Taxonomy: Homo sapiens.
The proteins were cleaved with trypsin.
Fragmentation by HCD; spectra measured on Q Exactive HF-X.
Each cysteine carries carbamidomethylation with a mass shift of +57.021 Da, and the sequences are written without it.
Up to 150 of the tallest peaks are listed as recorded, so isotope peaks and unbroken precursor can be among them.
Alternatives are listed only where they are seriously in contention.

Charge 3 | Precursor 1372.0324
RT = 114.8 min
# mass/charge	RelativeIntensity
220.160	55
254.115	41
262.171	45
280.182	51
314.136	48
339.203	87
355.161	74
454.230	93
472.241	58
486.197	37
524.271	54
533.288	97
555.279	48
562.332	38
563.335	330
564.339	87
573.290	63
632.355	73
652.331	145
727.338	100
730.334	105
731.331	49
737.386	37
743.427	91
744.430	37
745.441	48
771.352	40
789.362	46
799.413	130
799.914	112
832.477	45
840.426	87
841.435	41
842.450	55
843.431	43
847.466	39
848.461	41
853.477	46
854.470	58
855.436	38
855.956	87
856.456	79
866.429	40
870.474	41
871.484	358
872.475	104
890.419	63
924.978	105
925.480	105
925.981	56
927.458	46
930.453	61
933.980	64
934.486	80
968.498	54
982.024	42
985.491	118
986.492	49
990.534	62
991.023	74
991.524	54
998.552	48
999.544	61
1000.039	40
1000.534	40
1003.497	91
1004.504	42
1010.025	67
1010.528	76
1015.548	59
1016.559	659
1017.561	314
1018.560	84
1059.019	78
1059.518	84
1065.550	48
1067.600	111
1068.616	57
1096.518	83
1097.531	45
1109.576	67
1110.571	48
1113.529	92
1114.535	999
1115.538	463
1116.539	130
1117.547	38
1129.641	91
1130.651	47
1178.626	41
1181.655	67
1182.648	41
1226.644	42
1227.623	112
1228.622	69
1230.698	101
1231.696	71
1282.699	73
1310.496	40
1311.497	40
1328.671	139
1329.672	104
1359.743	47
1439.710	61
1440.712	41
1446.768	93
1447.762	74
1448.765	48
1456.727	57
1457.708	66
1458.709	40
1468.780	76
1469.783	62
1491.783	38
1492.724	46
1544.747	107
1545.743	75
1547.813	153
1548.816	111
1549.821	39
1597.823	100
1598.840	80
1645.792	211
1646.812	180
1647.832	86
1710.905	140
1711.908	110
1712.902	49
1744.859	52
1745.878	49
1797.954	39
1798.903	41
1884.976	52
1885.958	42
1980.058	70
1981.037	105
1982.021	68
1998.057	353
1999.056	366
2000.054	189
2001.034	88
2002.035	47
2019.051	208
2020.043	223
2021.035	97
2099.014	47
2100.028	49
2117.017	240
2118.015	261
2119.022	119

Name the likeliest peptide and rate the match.
SK[Label:2H(4)]PSEPIQPVNTWEISSLPSSTVTSETLPSSLS[Phospho]PSVEK[Label:2H(4)] (99%)

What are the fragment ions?
y(2): 280.18
y(5): 563.34
y(6): 730.33
y(7): 843.43
y(8): 930.45
y(10): 1114.54
y(11): 1227.62
y(12): 1328.67
y(13): 1457.71
y(14): 1544.75
y(15): 1645.79
y(16): 1744.86
y(20): 2117.02
y(20)++: 1059.02
b(2): 220.16
b(5): 533.29
b(7): 743.43
b(8): 871.48
b(10): 1067.60
b(11): 1181.66
b(12): 1282.70
b(13): 1468.78
b(14): 1597.82
b(14)++: 799.41
b(15): 1710.91
b(15)++: 855.96
b(16): 1797.95
b(17): 1884.98
b(18): 1998.06
b(18)++: 999.54
y(2)-H2O: 262.17
y(6)-H3PO4: 632.36
y(7)-H3PO4: 745.44
y(8)-H3PO4: 832.48
y(10)-H3PO4: 1016.56
y(10)-H2O: 1096.52
y(11)-H3PO4: 1129.64
y(12)-H3PO4: 1230.70
y(13)-H3PO4: 1359.74
y(13)-H2O: 1439.71
y(14)-H3PO4: 1446.77
y(15)-H3PO4: 1547.81
y(20)-H3PO4: 2019.05
y(20)-H2O: 2099.01
y(20)-H3PO4++: 1010.03
b(8)-H2O: 853.48
b(8)-NH3: 854.47
b(17)-H2O++: 933.98
b(17)-NH3++: 934.49
b(18)-H2O: 1980.06
b(18)-NH3: 1981.04
b(18)-H2O++: 990.53
b(18)-NH3++: 991.02
b(23)-NH3++: 1226.64
b(28)-H2O++: 1491.78
internal-PSE: 314.14
internal-PIQ: 339.20
internal-PSSTV: 472.24
internal-PSEPI: 524.27
internal-PSSTVT: 573.29
internal-PSEPIQ: 652.33
y(5) isotope: 564.34
y(6) isotope: 731.33
b(7) isotope: 744.43
b(14)++ isotope: 799.91
b(15)++ isotope: 856.46
b(18)-NH3++ isotope: 991.52
b(18)++ isotope: 1000.04
b(18)++ 2nd isotope: 1000.53
y(20)-H3PO4++ isotope: 1010.53
y(10)-H3PO4 isotope: 1017.56
y(10)-H3PO4 2nd isotope: 1018.56
y(20)++ isotope: 1059.52
y(10) isotope: 1115.54
y(10) 2nd isotope: 1116.54
y(10) 3rd isotope: 1117.55
y(11)-H3PO4 isotope: 1130.65
b(11) isotope: 1182.65
y(11) isotope: 1228.62
y(12)-H3PO4 isotope: 1231.70
y(12) isotope: 1329.67
y(13)-H2O isotope: 1440.71
y(14)-H3PO4 isotope: 1447.76
y(14)-H3PO4 2nd isotope: 1448.77
y(13) isotope: 1458.71
b(13) isotope: 1469.78
y(14) isotope: 1545.74
y(15)-H3PO4 isotope: 1548.82
y(15)-H3PO4 2nd isotope: 1549.82
b(14) isotope: 1598.84
b(15) isotope: 1711.91
b(15) 2nd isotope: 1712.90
b(18) isotope: 1999.06
b(18) 2nd isotope: 2000.05
y(20)-H3PO4 isotope: 2020.04
y(20)-H3PO4 2nd isotope: 2021.04
y(20)-H2O isotope: 2100.03
y(20) isotope: 2118.02
y(20) 2nd isotope: 2119.02